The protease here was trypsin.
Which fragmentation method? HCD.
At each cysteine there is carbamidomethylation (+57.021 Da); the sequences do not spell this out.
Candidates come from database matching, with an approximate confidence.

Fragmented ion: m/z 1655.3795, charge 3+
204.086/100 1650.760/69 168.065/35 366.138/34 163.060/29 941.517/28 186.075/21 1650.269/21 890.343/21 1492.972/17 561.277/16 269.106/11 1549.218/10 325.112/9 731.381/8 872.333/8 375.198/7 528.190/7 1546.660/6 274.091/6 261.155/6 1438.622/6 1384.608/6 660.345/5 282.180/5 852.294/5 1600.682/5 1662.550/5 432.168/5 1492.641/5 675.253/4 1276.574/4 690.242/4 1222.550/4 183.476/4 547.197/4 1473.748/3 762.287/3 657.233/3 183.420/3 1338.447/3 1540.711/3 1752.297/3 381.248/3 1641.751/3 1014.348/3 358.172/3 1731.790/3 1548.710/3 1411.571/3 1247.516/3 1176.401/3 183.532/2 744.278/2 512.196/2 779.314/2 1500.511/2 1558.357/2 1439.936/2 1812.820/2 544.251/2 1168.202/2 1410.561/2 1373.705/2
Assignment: MHYDQSQPPYYNVTAM[Oxidation]NVPIAVWNGGK with an N-glycan of about 1867 Da, composition not settled, taking the precursor as the M+1 isotope peak [90%]
Observed mass: 4963.117 Da
Peak annotations: [(168.065, "HexNAc-2H2O oxonium"), (186.075, "HexNAc-H2O oxonium"), (204.086, "HexNAc oxonium"), (261.155, "y3"), (269.106, "b2"), (282.180, "internal PIA"), (358.172, "y4-NH3"), (366.138, "HexHexNAc oxonium"), (375.198, "y4"), (381.248, "internal VPIA"), (432.168, "b3"), (528.190, "Hex2HexNAc oxonium"), (544.251, "y5-NH3"), (547.197, "b4"), (561.277, "y5"), (660.345, "y6"), (675.253, "b5"), (731.381, "y7"), (744.278, "b6-H2O"), (762.287, "b6"), (872.333, "b7-H2O"), (890.343, "b7"), (941.517, "y9"), (1168.202, "Y2 3+"), (1247.516, "b10"), (1473.748, "y14"), (1548.710, "Y0 2+"), (1650.269, "Y1 2+"), (1650.760, "Y1 2+ isotope")]